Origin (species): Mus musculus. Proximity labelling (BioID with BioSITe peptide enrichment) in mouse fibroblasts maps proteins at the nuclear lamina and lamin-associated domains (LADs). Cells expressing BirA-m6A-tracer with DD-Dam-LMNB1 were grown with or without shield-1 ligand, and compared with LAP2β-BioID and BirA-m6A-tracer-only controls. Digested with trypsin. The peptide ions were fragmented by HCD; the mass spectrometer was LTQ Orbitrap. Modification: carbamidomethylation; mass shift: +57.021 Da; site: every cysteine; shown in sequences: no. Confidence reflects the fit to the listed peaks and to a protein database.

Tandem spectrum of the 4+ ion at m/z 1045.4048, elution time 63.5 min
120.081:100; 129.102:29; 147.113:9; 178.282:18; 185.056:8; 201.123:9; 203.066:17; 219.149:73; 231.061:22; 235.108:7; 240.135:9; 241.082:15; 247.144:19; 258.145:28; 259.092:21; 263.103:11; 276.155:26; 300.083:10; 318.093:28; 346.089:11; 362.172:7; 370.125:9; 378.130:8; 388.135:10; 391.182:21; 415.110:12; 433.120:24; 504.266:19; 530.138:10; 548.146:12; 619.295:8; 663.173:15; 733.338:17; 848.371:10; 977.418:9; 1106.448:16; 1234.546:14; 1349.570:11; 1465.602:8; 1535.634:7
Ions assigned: 147.113 (y1 +K), 276.155 (y2 +E), 391.182 (y3 +D), 504.266 (y4 +I), 619.295 (y5 +D), 733.338 (y6 +N), 848.371 (y7 +D), 1106.448 (y9 +EE), 1234.546 (y10 +K), 1349.570 (y11 +D), 1535.634 (y13 +AD), 247.144 (b2 +VF), 362.172 (b3 +D), 129.102 (y1-H2O), 258.145 (y2-H2O), 219.149 (a2), 185.056 (int. DS-H2O), 203.066 (int. DS), 231.061 (int. DD), 235.108 (int. FD-CO), 241.082 (int. EE-H2O), 259.092 (int. EE), 263.103 (int. FD), 300.083 (int. DDS-H2O), 318.093 (int. DDS), 346.089 (int. DDD), 370.125 (int. EEE-H2O), 378.130 (int. FDD), 388.135 (int. EEE), 433.120 (int. DDDS), 120.081 (immonium F)
Suggested sequence: VFDDDSDDIEEEEEADEKECEDADDKEEDNDIDEK
Confidence: probable
Lower-ranked matches: n/a
PTMs: only the fixed ones; Formula: C165H244N40O85S; Calculated mass: 4177.5721 Da; Precursor mass error: +4.3 ppm; Backbone bonds with an ion: 13 of 34; Protein's organism: Mus musculus; Neutral mass: 4177.590 Da